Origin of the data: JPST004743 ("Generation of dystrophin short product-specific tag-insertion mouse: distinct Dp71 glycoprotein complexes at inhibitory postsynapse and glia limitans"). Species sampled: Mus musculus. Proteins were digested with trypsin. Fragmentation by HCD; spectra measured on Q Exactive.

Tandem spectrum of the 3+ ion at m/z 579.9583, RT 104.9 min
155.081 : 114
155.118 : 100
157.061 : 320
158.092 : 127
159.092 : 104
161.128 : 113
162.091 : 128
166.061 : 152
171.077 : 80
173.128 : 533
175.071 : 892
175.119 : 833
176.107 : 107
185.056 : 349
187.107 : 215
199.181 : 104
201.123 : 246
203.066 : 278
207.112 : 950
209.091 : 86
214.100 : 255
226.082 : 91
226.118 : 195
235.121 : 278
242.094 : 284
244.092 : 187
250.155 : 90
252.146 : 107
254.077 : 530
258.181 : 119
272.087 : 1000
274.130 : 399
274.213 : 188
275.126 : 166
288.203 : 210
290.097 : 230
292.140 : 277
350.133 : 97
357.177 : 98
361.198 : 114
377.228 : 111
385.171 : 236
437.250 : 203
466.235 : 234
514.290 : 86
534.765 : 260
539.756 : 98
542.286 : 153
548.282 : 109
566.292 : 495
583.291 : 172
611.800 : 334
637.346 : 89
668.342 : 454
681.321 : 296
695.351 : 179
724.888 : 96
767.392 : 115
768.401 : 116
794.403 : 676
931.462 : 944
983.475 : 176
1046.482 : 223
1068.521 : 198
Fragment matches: 272.087: b3-18, 931.462: y7, 175.071: a2, 175.119: y1, 794.403: y6, 173.128: internal-SI-28, 566.292: y4, 668.342: y11(2+), 185.056: b2-18, 611.800: y10(2+), 681.321: y5, 203.066: b2, 235.121: internal-PH, 292.140: internal-GPH, 534.765: y8(2+), 201.123: internal-SI, 385.171: b4-18, 466.235: y7(2+), 290.097: b3, 437.250: y3, 1068.521: y8, 583.291: y9(2+), 275.126: internal-HH, 158.092: y1-17, 768.401: y13(2+), 155.081: internal-GP, 548.282: y4-18, 724.888: y12(2+)
Proposed peptide: DSSILGPHHLDEYVR - 99%
Modifications: none | Molecular formula: C76H116N22O25 | Calculated monoisotopic mass: 1736.8482 Da | Matched intensity: 60% | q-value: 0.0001 | From protein: Voltage-dependent P/Q-type calcium channel subunit alpha-1A (Cacna1a, P97445) | Residues: 1771-1785 | Species: Mus musculus | Stretches of unproven order: D1-S2, Y13-V14